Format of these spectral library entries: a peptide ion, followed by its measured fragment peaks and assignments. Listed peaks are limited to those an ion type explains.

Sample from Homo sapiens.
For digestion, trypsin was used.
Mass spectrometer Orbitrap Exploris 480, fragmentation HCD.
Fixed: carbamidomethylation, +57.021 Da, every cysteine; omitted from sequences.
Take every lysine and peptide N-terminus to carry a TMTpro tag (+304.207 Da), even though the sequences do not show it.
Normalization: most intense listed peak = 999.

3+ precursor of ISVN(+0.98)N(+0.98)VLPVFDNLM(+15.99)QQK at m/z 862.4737
120.08 (625) F immonium
169.13 (340) int PV-CO
197.13 (224) int PV
211.14 (71) int LP
228.13 (71) int NL
305.21 (257) cleaved tag
344.20 (69) int PVF
390.30 (73) a1
418.30 (324) b1
451.32 (746) y1
459.22 (142) int PVFD
505.33 (140) b2
562.35 (146) y2-NH3
573.26 (98) int PVFDN
579.38 (331) y2
604.40 (273) b3
690.41 (217) y3-NH3
707.44 (273) y3
719.42 (235) b4
790.47 (237) y4-CH4SO
834.45 (731) b5
854.47 (158) y4
933.52 (686) b6
1018.61 (93) a7
1046.60 (999) b7
1242.73 (72) b9
Estimated probability: 0.99